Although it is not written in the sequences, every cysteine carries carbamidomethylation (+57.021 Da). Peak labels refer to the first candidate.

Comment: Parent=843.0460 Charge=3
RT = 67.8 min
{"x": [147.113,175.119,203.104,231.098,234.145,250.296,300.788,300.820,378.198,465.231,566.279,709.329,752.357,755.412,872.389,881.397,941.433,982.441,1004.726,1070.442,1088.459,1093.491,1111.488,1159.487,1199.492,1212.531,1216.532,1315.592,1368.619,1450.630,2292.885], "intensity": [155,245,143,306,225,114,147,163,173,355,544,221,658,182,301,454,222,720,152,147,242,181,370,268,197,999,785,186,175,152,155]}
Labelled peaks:
y1 147.11
y2 234.15
y4 378.20
y5 465.23
y6 566.28
y7 752.36
y8 881.40
y9 982.44
y10 1111.49
y11 1212.53
y13 1368.62
b6 709.33
b7 872.39
b9 1088.46
b10 1159.49
b11 1216.53
b12 1315.59
y10-H2O 1093.49
b9-H2O 1070.44
b11-NH3 1199.49
internal-TE-CO 203.10
internal-TE 231.10
Leading candidate: IEHNQSYSEAGVTETEWTSGSSK, 0.99
Molecular formula: C106H159N29O43; Precursor error: +0.6 ppm; Intensity explained: 84%; Backbone bonds with an ion: 15 of 22; Source protein: Lamina-associated polypeptide 2, isoform beta (Tmpo, Q62733); Location: 216-238; Neutral mass: 2526.116 Da; Order not fixed by the main ion series: I1-S6, S8-E9, G20-S21

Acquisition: Species: Rattus norvegicus. Liver homogenized in sodium deoxycholate buffer, reduced/alkylated (TCEP, chloroacetamide), trypsin digested, SDB-RPS StageTip cleanup; nanoLC C18 120 min gradient, Q Exactive HF-X DDA top20 HCD positive mode; MaxQuant LFQ. Sample conditions: strain: Sprague-Dawley; material: liver; treatment: none (standard diet alone); dose: 0 mg/kg body weight; medium: standard diet; time: 12 weeks. Proteins were digested with trypsin. Fragmentation used: HCD.